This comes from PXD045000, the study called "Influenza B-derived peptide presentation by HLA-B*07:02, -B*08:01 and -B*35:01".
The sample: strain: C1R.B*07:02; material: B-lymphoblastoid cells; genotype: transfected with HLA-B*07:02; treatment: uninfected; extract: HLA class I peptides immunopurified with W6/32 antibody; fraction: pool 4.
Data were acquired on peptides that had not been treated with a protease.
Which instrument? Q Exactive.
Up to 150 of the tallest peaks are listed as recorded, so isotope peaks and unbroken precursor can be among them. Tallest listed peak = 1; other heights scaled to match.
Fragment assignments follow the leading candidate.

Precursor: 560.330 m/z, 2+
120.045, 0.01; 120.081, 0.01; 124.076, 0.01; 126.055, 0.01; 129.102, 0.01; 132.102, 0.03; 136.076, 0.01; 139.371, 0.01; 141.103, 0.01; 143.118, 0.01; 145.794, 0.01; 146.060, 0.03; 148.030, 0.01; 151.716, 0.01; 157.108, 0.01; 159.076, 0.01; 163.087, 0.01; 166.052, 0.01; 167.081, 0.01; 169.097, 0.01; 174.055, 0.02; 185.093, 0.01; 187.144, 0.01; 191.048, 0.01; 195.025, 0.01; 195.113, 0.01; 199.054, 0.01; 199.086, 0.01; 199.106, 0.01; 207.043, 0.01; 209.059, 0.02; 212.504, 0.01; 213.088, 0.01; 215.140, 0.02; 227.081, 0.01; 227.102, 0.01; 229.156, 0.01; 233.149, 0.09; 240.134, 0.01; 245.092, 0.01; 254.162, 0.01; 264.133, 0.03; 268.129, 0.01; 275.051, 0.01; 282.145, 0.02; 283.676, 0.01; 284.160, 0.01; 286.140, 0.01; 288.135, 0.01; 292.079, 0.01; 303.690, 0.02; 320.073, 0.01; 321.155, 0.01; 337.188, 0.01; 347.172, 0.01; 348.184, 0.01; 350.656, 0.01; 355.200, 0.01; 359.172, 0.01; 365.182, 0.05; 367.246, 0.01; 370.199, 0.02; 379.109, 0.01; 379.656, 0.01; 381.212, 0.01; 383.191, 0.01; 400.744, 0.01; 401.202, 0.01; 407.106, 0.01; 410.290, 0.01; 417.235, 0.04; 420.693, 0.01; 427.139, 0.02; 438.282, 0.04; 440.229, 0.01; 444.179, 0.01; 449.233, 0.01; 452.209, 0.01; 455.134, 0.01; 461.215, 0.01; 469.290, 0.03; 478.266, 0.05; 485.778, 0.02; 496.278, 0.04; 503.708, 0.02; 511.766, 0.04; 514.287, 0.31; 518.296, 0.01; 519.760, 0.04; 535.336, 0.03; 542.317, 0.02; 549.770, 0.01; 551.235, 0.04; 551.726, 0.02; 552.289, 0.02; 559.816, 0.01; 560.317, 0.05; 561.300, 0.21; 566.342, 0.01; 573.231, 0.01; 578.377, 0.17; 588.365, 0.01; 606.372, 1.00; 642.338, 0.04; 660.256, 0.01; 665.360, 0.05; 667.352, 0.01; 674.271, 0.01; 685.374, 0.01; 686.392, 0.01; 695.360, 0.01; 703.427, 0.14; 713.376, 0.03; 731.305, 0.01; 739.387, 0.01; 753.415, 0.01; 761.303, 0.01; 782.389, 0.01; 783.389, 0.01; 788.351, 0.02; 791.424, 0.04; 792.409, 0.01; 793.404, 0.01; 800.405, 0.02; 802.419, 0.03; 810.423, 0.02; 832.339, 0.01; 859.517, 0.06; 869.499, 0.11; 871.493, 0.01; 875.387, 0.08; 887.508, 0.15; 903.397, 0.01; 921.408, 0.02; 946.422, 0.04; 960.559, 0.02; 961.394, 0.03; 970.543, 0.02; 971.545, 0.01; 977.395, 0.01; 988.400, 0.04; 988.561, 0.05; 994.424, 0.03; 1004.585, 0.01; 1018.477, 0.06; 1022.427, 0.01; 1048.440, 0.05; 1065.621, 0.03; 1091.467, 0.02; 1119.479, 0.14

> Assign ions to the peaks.
  606.372 b6
  514.287 y5
  578.377 a6
  887.508 b9
  703.427 b7
  869.499 b9-H2O
  233.149 y2
  859.517 a9
  988.561 b10
  438.282 b4
  417.235 y4
  496.278 y5-H2O
  132.102 y1
  535.336 b5
  264.133 int(PPS-H2O)
  970.543 b10-H2O
  215.140 y2-H2O
  960.559 a10
  303.690 b6++
  282.145 int(PPS)
  485.778 b10-H2O++
  588.365 b6-H2O
  195.113 int(PP)
  367.246 b3
  410.290 a4
  254.162 b2
  383.191 int(PPST)
  169.097 int(AP)
  400.744 b8++
  185.093 int(PS)
  141.103 int(AP-CO)
  268.129 int(PST-H2O)
  753.415 y8
  167.081 int(PS-H2O)
  240.134 int(APA)
  971.545 b10-H2O isotope
  286.140 int(PST)
  337.188 int(APAP)

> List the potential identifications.
RPIAPAPPSTL, probability 99%

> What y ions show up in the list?
y1, y2, y4, y5 and y8.